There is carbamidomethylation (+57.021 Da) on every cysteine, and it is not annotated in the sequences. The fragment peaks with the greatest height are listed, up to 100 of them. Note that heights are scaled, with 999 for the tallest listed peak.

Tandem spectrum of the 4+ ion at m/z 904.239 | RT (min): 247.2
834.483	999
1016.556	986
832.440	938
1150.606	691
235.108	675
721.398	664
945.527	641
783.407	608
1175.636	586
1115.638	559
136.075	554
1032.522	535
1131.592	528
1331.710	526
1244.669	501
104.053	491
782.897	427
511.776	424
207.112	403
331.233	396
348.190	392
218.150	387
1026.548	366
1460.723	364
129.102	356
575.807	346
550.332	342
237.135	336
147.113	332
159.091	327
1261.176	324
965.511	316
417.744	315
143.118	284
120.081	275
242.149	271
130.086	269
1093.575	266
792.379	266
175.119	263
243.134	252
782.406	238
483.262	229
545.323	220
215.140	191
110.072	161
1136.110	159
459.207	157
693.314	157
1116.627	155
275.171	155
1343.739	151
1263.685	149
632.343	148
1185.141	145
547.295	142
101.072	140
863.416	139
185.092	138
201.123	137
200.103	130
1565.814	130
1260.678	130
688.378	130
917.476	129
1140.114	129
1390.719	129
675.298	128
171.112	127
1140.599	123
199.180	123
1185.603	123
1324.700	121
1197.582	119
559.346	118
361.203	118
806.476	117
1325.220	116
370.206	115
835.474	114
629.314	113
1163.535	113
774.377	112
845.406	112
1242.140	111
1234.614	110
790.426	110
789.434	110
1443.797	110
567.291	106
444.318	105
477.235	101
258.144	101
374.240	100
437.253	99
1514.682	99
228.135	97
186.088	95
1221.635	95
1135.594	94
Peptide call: HVTVIGGGLMGAGIAQVAAATGHTVVLVDQTEDILAK at M+1
Posterior probability: 90%
Mods: none | Protein: Hydroxyacyl-coenzyme A dehydrogenase, mitochondrial (HADH, Q16836) | Location: 29-65 | Observed mass: 3612.927 Da (M+1 peak) | Residues whose order the peaks leave open: H1-V2, T3-V4, Q16-V17, A18-V25, D29-Q30
Peak identities: Imm-Q 101.072; Imm-M 104.053; Imm-H 110.072; y1-H2O 129.102; y1-NH3 130.086; int(IG-CO) 143.118; y1 147.113; int(IG) 171.112; int(GAG) 186.088; int(AQ) 200.103; y2-NH3 201.123; y2 218.150; int(QV) 228.135; b2 237.135; int(AGI) 242.149; y3 331.233; b8++ 361.203; int(GIAQ) 370.206; b9++ 417.744; b4 437.253; y4 444.318; int(TEDI) 459.207; b10++ 483.262; b11++ 511.776; b12++ 547.295; b5 550.332; y5 559.346; b13++ 575.807; b14++ 632.343; y6 688.378; b8 721.398; y7 789.434; b26+++ 790.426; y15-NH3++ 832.440; b9 834.483; b10 965.511; y20++ 1026.548; y9 1032.522; b12 1093.575; y10 1131.592; b25++ 1135.594; y22++ 1140.114; b13 1150.606; y23++ 1175.636; b26++ 1185.141; y11 1244.669; y25++ 1260.678; y25++ 13C 1261.176; b14 1263.685; y27++ 1324.700; y12 1343.739

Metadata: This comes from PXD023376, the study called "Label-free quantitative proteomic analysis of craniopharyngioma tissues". The sample was sourced from Homo sapiens. Sample conditions: material: tumor tissue; clinical group: adamantinomatous craniopharyngioma. Proteolysis: trypsin. Peptides were fragmented with HCD and the spectra were recorded on Q Exactive Plus.